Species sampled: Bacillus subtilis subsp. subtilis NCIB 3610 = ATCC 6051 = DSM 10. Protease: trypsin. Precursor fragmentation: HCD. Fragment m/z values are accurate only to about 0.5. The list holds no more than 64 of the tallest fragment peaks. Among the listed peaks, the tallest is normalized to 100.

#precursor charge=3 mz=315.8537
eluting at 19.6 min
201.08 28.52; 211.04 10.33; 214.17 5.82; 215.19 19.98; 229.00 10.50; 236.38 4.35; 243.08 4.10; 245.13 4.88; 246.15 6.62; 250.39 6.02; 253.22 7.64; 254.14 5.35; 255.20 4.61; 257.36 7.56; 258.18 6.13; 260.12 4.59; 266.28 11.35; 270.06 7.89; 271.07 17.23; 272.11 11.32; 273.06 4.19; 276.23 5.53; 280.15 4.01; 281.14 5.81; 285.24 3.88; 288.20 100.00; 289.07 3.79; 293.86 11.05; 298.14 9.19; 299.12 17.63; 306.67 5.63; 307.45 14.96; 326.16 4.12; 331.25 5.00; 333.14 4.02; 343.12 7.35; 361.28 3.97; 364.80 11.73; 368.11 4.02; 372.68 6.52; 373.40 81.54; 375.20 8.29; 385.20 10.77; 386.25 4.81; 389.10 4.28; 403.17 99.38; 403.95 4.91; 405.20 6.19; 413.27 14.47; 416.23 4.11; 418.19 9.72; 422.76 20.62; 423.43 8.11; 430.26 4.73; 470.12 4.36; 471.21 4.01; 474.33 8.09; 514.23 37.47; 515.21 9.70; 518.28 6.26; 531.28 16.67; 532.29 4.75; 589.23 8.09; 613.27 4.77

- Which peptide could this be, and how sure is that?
  TVDVTVRR (confidence 99%)

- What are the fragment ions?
  y(2) 331.25
y(3) 430.26
y(4) 531.28
y(4)^2+ 266.28
y(5)^3+ 211.04
y(6)^2+ 373.40
y(7)^2+ 422.76
b(2) 201.08
y(3)-NH3 413.27
b(3)-H2O 298.14
a(3) 288.20
y(4) isotope 532.29

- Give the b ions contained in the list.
  b2.